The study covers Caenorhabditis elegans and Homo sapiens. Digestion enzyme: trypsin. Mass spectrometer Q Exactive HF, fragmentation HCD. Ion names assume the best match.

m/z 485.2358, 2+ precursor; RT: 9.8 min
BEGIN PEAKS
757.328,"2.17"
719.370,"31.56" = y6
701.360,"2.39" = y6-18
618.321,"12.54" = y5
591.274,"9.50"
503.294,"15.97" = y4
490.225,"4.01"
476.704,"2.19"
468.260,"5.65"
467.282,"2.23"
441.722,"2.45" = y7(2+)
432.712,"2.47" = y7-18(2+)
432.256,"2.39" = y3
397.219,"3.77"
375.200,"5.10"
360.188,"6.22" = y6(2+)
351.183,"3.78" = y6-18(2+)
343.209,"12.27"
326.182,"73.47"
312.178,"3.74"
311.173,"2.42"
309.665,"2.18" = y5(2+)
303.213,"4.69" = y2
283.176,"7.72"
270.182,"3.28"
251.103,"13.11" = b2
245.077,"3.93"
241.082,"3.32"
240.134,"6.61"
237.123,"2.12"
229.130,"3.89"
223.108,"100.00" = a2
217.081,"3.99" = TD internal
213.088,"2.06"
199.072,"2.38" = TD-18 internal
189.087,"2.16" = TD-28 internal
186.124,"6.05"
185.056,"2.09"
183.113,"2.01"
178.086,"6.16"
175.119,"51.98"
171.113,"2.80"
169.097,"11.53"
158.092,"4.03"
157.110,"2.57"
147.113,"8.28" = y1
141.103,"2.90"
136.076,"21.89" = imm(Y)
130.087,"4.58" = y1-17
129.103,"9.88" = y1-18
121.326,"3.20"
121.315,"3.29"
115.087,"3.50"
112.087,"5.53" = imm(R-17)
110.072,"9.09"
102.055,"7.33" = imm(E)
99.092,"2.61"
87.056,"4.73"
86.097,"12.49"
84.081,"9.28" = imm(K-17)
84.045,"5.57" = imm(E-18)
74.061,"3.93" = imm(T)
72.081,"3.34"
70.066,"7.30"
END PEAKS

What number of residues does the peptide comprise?
It has 8 residues.

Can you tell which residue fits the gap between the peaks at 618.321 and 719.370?
The spacing comes out at 101.049. That corresponds to threonine (T), residue mass 101.048.

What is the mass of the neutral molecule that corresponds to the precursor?
968.457 Da, which is the difference m/z − 1.00728 multiplied by 2.

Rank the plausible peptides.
{"SYTDAERK": "99%"}

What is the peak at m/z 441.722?
The annotation at m/z 441.722 is y7(2+), which stands for the last 7 residues (YTDAERK), charge 2+.

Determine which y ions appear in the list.
y1, y2, y3, y4, y5, y6 and y7.

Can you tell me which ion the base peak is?
The peak at m/z 223.108 is the ion a2, which here means the first 2 residues (SY), charge 1+, minus CO.